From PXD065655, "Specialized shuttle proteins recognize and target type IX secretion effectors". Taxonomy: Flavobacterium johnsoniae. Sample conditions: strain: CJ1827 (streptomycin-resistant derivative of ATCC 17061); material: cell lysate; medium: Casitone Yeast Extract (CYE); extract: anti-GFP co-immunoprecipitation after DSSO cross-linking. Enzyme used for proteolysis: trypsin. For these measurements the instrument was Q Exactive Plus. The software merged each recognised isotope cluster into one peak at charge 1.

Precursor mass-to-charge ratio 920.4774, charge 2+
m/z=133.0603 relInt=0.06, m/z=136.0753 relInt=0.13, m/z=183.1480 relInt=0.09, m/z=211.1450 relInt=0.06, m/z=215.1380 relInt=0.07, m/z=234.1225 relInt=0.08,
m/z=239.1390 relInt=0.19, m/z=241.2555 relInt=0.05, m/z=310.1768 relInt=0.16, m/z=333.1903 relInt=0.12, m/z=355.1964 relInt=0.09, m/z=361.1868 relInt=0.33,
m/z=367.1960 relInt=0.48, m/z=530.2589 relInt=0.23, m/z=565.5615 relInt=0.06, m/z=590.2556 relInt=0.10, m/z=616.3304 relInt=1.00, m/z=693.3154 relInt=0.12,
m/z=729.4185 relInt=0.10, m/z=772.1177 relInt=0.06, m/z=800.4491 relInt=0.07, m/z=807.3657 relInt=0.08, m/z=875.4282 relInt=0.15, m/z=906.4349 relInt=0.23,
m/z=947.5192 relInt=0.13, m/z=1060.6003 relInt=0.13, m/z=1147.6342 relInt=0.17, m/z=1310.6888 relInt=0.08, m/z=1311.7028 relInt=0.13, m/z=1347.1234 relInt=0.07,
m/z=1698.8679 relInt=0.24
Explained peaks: 616.33 = y5, 729.42 = y6 +I, 800.45 = y7 +A, 947.52 = y8 +F, 1060.60 = y9 +L, 1147.63 = y10 +S, 1310.69 = y11 +Y, 1698.87 = y15, 239.14 = b2 +(fo)-IP, 310.18 = b3 +A, 367.20 = b4 +G, 530.26 = b5 +Y, 693.32 = b6 +Y, 875.43 = b8-H2O, 211.15 = a2, 355.20 = internal PEK, 136.08 = imm Y, 1311.70 = y11+i
Peptide call: (fo)-IPAGYYSLFAIPEKDK
Confidence: 0.90
Modifications: formylation on the N-terminus; Molecular formula: C88H130N18O25; Calculated mass: 1838.9455 Da; Intensity explained: 72%; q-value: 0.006; Protein match: DUF2911 domain-containing protein (Fjoh_4199, A5FC63); Protein's organism: Flavobacterium johnsoniae; Neutral mass: 1838.940 Da; Order not shown by the fragments: P12-K16